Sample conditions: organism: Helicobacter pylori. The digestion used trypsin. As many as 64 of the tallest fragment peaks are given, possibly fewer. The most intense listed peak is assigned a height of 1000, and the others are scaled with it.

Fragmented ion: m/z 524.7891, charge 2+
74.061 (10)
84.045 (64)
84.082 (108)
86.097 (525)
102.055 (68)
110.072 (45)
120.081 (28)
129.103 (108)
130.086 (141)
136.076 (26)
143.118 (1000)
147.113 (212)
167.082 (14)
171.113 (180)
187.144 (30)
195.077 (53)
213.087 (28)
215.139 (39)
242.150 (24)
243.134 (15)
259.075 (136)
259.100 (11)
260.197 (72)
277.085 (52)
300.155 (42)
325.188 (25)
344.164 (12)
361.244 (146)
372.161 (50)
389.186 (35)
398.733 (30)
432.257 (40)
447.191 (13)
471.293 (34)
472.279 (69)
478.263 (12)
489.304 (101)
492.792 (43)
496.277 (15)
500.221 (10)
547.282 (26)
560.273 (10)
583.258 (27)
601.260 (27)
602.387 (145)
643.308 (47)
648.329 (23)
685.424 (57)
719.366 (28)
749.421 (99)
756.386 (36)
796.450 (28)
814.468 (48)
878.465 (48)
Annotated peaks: 74.061 = immonium T, 84.045 = immonium E-H2O, 84.082 = immonium K-NH3, 86.097 = immonium L/I, 102.055 = immonium E, 129.103 = y1-H2O, 130.086 = y1-NH3, 143.118 = a2, 147.113 = y1, 171.113 = b2, 187.144 = internal TI-CO, 215.139 = internal TI, 242.150 = internal LQ, 243.134 = internal LE, 259.075 = internal EM[Oxidation]-H2O, 260.197 = y2, 277.085 = internal EM[Oxidation], 300.155 = b3, 361.244 = y3, 389.186 = internal M[Oxidation]LQ, 447.191 = b4, 471.293 = y4-H2O, 472.279 = y4-NH3, 489.304 = y4, 492.792 = precursor-CH4SO^2, 496.277 = y8^2, 560.273 = b5, 602.387 = y5, 685.424 = y6-CH4SO, 749.421 = y6, 814.468 = y7-CH4SO, 878.465 = y7
Candidates, best first:
  GLEM[Oxidation]LQTIK	99%
Mods: oxidation on M4
Formula: C45H81N11O15S
Error: +0.2 ppm
Matched intensity: 85%
Bond coverage: 8 of 8
Neutral mass: 1047.564 Da